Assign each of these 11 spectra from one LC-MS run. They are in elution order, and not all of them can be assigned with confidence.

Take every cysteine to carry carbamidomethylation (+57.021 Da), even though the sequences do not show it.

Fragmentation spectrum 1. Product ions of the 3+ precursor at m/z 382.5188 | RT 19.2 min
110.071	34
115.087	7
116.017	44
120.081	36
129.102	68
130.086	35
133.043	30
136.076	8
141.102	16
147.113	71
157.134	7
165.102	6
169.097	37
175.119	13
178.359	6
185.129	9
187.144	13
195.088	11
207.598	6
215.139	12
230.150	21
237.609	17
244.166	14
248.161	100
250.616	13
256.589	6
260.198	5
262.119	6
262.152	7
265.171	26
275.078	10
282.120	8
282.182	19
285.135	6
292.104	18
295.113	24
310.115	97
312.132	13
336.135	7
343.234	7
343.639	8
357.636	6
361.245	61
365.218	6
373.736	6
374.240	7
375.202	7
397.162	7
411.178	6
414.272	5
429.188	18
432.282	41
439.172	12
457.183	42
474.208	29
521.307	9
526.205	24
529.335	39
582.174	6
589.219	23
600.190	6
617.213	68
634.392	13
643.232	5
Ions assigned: 147.113 y1 +K; 248.161 y2 +T; 361.245 y3 +L; 432.282 y4 +A; 529.335 y5 +P; 265.171 y5^2; 310.115 b3 +DGH; 457.183 b4 +F; 617.213 b5 +C; 357.636 b6^2 +P; 129.102 y1-H2O; 130.086 y1-NH3; 230.150 y2-H2O; 343.234 y3-H2O; 414.272 y4-H2O; 292.104 b3-H2O; 439.172 b4-H2O; 282.120 a3; 429.188 a4; 589.219 a5; 141.102 int(PA-CO); 157.134 int(AL-CO); 169.097 int(PA); 185.129 int(AL); 187.144 int(LT-CO); 195.088 int(GH); 215.139 int(LT); 282.182 int(PAL); 285.135 int(HF); 110.071 imm. H; 120.081 imm. F; 133.043 imm. C(cam)
Candidate peptides: {"DGHFCPALTK": "very high, 99%"}
Formula: C50H76N14O15S; Calculated mass: 1144.5335 Da; Bond coverage: 7 of 9; Order not fixed by the main ion series: D1-H3

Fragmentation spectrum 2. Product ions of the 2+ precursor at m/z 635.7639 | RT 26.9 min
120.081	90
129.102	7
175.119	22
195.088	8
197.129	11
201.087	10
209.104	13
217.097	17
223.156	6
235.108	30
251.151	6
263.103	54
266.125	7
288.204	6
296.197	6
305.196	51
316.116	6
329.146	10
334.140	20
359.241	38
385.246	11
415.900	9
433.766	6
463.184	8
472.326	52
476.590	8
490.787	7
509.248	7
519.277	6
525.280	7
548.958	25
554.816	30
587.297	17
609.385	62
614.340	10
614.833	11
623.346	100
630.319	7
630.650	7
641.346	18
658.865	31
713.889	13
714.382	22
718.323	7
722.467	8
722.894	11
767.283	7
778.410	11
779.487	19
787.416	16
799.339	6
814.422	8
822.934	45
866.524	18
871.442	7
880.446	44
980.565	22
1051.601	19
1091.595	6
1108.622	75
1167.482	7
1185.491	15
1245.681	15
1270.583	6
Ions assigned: 175.119 y1 +R; 767.283 y6; 120.081 imm. F
Candidate peptides: {"FNELGDMCER": "low, 60%"}
Probable co-eluting peptide: FDAEQAHGANSGIHIALR, charge 3, m/z 636.32; its peaks: 263.103 b2; 288.204 y2; 334.140 b3; 359.241 y3; 463.184 b4; 472.326 y4; 609.385 y5; 722.467 y6; 779.487 y7; 799.339 b7; 866.524 y8; 980.565 y9; 1051.601 y10; 1108.622 y11; 1185.491 b12; 1245.681 y12

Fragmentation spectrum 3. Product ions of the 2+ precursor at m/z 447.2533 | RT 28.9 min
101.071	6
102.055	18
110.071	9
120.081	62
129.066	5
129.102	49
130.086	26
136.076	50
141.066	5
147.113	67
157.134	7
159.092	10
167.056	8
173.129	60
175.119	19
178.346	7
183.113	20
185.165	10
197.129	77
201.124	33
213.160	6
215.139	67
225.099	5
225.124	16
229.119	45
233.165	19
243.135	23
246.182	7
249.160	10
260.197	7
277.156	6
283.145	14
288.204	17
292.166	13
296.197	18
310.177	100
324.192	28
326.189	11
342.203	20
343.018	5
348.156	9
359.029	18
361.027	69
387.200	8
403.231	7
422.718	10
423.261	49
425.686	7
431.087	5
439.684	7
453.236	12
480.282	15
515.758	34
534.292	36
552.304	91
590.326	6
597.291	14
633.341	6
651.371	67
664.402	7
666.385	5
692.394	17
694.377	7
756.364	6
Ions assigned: 147.113 y1 +K; 310.177 y2 +Y; 423.261 y3 +I; 552.304 y4 +E; 651.371 y5 +V; 326.189 y5^2; 243.135 b2 +EL; 342.203 b3 +V; 129.102 y1-H2O; 130.086 y1-NH3; 292.166 y2-H2O; 534.292 y4-H2O; 225.124 b2-H2O; 324.192 b3-H2O; 453.236 b4-H2O; 102.055 a1; 215.139 a2; 185.165 int(LV-CO); 201.124 int(VE-CO); 213.160 int(LV); 229.119 int(VE); 249.160 int(IY-CO); 277.156 int(IY); 136.076 imm. Y
Candidate peptides: {"ELVEIYK": "high, 95%"}
Formula: C42H68N8O13; Calculated mass: 892.4906 Da; Bond coverage: 5 of 6; Order not fixed by the main ion series: E1-L2

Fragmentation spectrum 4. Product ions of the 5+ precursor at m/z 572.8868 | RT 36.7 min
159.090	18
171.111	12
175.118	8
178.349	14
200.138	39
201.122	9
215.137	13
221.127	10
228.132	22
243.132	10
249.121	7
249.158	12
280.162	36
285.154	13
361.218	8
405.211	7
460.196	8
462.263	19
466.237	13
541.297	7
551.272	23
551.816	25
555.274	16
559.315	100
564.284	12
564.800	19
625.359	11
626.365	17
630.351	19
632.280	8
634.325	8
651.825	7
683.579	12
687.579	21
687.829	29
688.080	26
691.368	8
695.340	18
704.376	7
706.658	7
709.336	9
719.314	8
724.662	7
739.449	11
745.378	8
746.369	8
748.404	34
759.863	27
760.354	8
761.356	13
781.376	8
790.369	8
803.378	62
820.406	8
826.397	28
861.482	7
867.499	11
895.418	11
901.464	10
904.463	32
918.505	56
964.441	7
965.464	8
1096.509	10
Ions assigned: 175.118 y1 +R; 361.218 y3 +VS; 462.263 y4 +T; 559.315 y5 +P; 280.162 y5^2; 630.351 y6 +A; 745.378 y7 +D; 651.825 y12^2; 709.336 y13^2 +D; 826.397 y15^2 +PH; 551.272 y15^3; 761.356 y20^3; 790.369 y21^3 +S; 171.111 b2 +IG; 159.090 imm. W
Candidate peptides: {"IGIAHSPAWFEPHDLKDSNDAPTVSR": "high, 90%"}
Formula: C127H190N36O40; Calculated mass: 2859.3940 Da; Bond coverage: 12 of 25; Order not fixed by the main ion series: I1-G2, I3-H5, P7-E11, P12-H13, L15-N19, V24-S25

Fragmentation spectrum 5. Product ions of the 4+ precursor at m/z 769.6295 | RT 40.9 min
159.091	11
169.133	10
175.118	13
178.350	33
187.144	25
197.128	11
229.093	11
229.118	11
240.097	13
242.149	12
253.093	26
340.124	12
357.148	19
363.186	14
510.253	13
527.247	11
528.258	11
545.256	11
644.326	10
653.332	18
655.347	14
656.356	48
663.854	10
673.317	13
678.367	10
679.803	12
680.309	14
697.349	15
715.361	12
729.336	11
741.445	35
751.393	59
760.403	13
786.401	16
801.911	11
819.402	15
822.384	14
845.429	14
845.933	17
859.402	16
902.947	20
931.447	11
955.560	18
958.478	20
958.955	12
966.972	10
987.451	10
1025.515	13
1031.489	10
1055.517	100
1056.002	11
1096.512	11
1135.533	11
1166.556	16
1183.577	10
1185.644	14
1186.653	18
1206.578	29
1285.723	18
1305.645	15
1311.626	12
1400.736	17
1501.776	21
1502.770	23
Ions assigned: 363.186 y3 +SEK; 1135.533 y10; 1206.578 y11 +A; 1305.645 y12 +V; 653.332 y12^2; 1501.776 y14 +PV; 751.393 y14^2; 801.911 y15^2 +T; 845.429 y16^2 +S; 902.947 y17^2 +D; 966.972 y18^2 +Q; 1031.489 y19^2 +E; 545.256 b6; 644.326 b7 +V; 715.361 b8 +A; 786.401 b9 +A; 958.478 y18-NH3^2; 527.247 b6-H2O; 697.349 b8-H2O; 242.149 int(VAA); 845.933 y16^2 13C; 1502.770 y14 13C
Candidate peptides: {"ATGTDVVAAVEEQDSTPVVAEDKETVASEK": "high, 90%"}
Formula: C128H211N33O54; Calculated mass: 3074.4779 Da; Bond coverage: 14 of 29; Order not fixed by the main ion series: A1-V6, V10-E11, P17-V18, E21-A27, S28-K30

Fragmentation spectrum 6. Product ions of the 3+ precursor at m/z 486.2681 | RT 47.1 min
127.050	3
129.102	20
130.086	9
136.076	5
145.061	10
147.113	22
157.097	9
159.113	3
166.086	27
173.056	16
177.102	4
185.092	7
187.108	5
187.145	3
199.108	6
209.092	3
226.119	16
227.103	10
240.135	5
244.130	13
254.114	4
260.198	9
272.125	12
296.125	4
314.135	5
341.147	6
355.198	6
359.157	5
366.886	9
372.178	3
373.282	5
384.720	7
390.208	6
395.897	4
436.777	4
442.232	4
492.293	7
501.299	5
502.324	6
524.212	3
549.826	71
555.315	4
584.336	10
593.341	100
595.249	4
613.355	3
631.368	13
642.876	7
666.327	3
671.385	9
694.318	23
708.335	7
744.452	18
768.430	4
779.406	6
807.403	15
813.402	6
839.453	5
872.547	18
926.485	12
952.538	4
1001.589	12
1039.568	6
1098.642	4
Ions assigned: 147.113 y1 +K; 260.198 y2 +I; 373.282 y3 +L; 187.145 y3^2; 502.324 y4 +E; 631.368 y5 +E; 744.452 y6 +I; 872.547 y7 +K; 436.777 y7^2; 1001.589 y8 +E; 501.299 y8^2; 1098.642 y9 +P; 549.826 y9^2; 593.341 y10^2 +S; 395.897 y10^3; 642.876 y11^2 +V; 671.385 y12^2 +G; 173.056 b2 +DG; 272.125 b3 +V; 359.157 b4 +S; 129.102 y1-H2O; 130.086 y1-NH3; 613.355 y5-H2O; 492.293 y8-H2O^2; 584.336 y10-H2O^2; 254.114 b3-H2O; 341.147 b4-H2O; 145.061 a2; 244.130 a3; 157.097 int(GV); 159.113 int(VS-CO); 185.092 int(SP); 187.108 int(VS); 199.108 int(PE-CO); 209.092 int(PE-H2O); 227.103 int(PE); 296.125 int(SPE-H2O); 314.135 int(SPE); 355.198 int(PEK); 372.178 int(IEE); 442.232 int(SPEK)
Candidate peptides: {"DGVSPEKIEELIK": "very high, 99%"}
Formula: C64H109N15O23; Calculated mass: 1455.7821 Da; Bond coverage: 12 of 12; Order not fixed by the main ion series: none

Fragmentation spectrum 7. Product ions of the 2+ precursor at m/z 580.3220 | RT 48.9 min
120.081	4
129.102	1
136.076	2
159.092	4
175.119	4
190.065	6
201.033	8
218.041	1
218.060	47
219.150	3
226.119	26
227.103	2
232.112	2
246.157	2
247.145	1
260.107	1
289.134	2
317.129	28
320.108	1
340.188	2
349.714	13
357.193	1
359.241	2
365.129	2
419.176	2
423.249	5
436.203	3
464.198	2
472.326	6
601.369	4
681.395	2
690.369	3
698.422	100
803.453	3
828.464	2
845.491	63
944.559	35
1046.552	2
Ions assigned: 690.369 y6; 803.453 y7 +I; 1046.552 y9 +GW; 357.193 b3 +LGW; 129.102 y1-H2O; 159.092 imm. W
Candidate peptides: {"LGWIDESIVK": "high, 90%"}
Formula: C54H86N12O16; Calculated mass: 1158.6285 Da; Bond coverage: 3 of 9; Order not fixed by the main ion series: G2-W3, D5-K10

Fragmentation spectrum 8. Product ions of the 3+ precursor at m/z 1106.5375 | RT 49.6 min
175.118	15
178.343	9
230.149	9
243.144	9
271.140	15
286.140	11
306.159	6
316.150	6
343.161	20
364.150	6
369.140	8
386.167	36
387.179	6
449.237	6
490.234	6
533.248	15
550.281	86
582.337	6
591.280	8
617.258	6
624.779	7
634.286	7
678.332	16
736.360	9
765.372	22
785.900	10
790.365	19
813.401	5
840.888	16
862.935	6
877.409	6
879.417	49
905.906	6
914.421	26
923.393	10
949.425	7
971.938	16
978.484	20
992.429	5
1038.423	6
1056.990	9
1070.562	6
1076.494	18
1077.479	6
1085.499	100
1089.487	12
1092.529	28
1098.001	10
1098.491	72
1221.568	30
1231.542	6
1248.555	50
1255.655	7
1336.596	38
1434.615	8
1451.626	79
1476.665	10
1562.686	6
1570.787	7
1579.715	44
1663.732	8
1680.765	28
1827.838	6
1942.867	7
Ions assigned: 449.237 y4; 923.393 y8; 1038.423 y9 +D; 1248.555 y11 +PL; 624.779 y11^2; 1476.665 y13 +DI; 582.337 b6; 1070.562 b10; 1255.655 b12 +GQ; 1570.787 b15 +SLD; 785.900 b15^2; 1231.542 y11-NH3; 862.935 b17-H2O^2
Candidate peptides: {"VPAASRPVEYGQSLDATVDIPLDNMNDSSQK": "high, 90%"}
Formula: C140H225N39O52S; Calculated mass: 3316.5881 Da; Bond coverage: 9 of 30; Order not fixed by the main ion series: V1-R6, P7-Y10, G11-Q12, S13-D15, A16-V18, D19-I20, P21-L22, N24-D27, S28-K31

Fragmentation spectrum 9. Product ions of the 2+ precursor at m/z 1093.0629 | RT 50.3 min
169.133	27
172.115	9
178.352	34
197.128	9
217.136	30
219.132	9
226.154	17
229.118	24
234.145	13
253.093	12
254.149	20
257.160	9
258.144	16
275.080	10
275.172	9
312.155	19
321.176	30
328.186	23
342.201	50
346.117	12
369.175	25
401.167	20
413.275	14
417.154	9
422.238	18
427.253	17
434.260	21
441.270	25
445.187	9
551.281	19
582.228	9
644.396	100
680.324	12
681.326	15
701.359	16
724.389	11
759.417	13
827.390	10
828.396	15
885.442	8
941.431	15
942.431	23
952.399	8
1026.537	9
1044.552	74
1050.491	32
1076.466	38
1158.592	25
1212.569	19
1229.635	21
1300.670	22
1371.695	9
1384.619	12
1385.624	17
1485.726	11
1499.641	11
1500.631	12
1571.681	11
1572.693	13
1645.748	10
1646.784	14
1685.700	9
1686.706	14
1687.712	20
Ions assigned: 234.145 y2 +SK; 321.176 y3 +S; 434.260 y4 +L; 644.396 y6 +PI; 759.417 y7 +D; 1044.552 y10 +PST; 1158.592 y11 +N; 1229.635 y12 +A; 1300.670 y13 +A; 229.118 b2 +ID; 342.201 b3 +I; 441.270 b4 +V; 885.442 b8; 1026.537 y10-H2O; 413.275 a4; 328.186 int(DIV); 346.117 int(CNA); 401.167 int(PSTD); 417.154 int(CNAA); 427.253 int(DIVV); 445.187 int(VCNA)
Candidate peptides: {"IDIVVCNAAANPSTDPILSSK": "very high, 99%"}
Formula: C93H157N25O33S; Calculated mass: 2184.1096 Da; Bond coverage: 12 of 20; Order not fixed by the main ion series: I1-D2, V5-A8, P12-T14, P16-I17, S20-K21
Probable co-eluting peptide: MIGPVDADGDGNVNFEEFQK, charge 2, m/z 1091.49; its peaks: 275.172 y2; 422.238 y3; 551.281 y4; 680.324 y5; 827.390 y6; 941.431 y7

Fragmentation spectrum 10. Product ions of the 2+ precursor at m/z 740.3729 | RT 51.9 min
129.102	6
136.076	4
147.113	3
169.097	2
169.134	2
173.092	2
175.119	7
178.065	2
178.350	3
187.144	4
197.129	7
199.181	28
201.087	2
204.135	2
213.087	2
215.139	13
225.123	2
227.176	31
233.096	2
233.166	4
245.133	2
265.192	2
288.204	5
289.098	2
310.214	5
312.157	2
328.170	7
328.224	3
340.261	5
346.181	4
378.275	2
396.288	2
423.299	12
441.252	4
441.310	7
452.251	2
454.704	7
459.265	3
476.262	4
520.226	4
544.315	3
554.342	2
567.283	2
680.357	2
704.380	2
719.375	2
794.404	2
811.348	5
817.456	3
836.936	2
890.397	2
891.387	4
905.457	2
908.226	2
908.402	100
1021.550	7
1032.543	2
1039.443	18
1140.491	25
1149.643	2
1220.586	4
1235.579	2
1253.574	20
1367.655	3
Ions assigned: 175.119 y1 +R; 811.348 y7; 908.402 y8 +P; 454.704 y8^2; 1039.443 y9 +M; 520.226 y9^2; 1140.491 y10 +T; 1253.574 y11 +L; 227.176 b2 +LI; 340.261 b3 +L; 441.310 b4 +T; 890.397 y8-H2O; 423.299 b4-H2O; 554.342 b5-H2O; 199.181 a2; 169.097 int(PA); 187.144 int(LT-CO); 197.129 int(LT-H2O); 215.139 int(LT); 233.096 int(TM); 310.214 int(ILT-H2O); 328.170 int(LTM-H2O); 328.224 int(ILT); 346.181 int(LTM); 459.265 int(ILTM)
Candidate peptides: {"LILTMPASMSMER": "very high, 99%"}
Formula: C62H110N16O19S3; Calculated mass: 1478.7295 Da; Bond coverage: 6 of 12; Order not fixed by the main ion series: A7-E12

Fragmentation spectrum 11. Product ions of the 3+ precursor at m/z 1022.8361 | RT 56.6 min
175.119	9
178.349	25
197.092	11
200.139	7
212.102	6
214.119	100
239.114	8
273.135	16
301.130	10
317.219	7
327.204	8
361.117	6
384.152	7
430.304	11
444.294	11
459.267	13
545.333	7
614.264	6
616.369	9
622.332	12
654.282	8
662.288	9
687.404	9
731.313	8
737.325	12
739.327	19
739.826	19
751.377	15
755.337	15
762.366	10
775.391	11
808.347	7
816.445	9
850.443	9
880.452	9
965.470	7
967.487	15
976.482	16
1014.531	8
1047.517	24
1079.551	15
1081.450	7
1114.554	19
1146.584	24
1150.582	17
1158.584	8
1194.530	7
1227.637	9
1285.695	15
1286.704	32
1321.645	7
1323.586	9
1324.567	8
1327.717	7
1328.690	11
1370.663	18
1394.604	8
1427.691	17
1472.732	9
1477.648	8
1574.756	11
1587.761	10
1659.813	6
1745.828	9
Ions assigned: 317.219 y3 +AVK; 430.304 y4 +L; 545.333 y5 +D; 616.369 y6 +A; 687.404 y7 +A; 816.445 y8 +E; 976.482 y9 +C; 1047.517 y10 +A; 1146.584 y11 +V; 1370.663 y27^2; 214.119 b2 +VN; 327.204 b3 +I; 1227.637 y12-H2O; 1328.690 y13-H2O; 197.092 b2-NH3; 361.117 int(ACE); 384.152 int(PNGD); 614.264 int(PNGDMV)
Candidate peptides: {"VNIPNGDMVGHTGDIEATVVACEAADLAVK": "high, 90%"}
Formula: C129H212N36O46S2; Calculated mass: 3065.4798 Da; Bond coverage: 11 of 29; Organism: Arabidopsis thaliana; Order not fixed by the main ion series: V1-N2, P4-V19, A28-K30

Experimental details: The sample material stems from Arabidopsis thaliana. Label-free proteomics of Arabidopsis seedlings overexpressing AtYchF1 or AtRPS7 in their respective knockdown mutant backgrounds. Lines expressing interaction-deficient mutant forms are included to assess the functional significance of the YchF1–RPS7 interaction, with Columbia wild type as a control. Recorded for this sample: material: whole seedlings; time: 11 days old. Proteolysis: trypsin. Acquired on Orbitrap Fusion Lumos with HCD.